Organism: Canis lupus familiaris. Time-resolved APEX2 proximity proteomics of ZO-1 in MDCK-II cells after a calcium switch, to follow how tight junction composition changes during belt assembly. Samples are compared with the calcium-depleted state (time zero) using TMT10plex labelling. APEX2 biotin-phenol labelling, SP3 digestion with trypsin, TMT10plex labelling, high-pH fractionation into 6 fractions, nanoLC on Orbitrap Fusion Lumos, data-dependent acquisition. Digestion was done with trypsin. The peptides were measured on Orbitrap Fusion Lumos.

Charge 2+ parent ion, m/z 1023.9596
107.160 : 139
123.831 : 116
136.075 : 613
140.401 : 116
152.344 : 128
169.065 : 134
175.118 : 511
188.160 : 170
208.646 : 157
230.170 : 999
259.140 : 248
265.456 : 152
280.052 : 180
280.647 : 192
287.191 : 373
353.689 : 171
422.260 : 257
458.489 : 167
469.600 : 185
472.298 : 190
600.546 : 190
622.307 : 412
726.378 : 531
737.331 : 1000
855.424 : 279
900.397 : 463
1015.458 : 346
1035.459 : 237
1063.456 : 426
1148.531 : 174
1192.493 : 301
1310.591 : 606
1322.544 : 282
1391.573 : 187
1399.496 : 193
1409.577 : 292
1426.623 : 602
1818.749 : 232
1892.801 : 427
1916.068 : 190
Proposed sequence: (tmt)-GYGDDYYEESYLSTR
Probability correct: 0.99
PTMs: a TMT 6/10/11-plex tag on the N-terminus
Mass error: -0.5 ppm
Bond coverage: 8 of 14
Observed mass: 2045.905 Da
Order not shown by the fragments: Y2-D4, S10-T14
Assignments: 737.33 [b5]; 230.17 [intact tag]; 136.08 [Y immonium]; 1310.59 [y10]; 726.38 [y6]; 175.12 [y1]; 900.40 [b6]; 1063.46 [b7]; 622.31 [b4]; 287.19 [b1]; 1015.46 [prec-NH3++]; 1192.49 [b8]; 855.42 [y7]; 422.26 [a2]; 259.14 [y2-NH3]; 1035.46 [a7]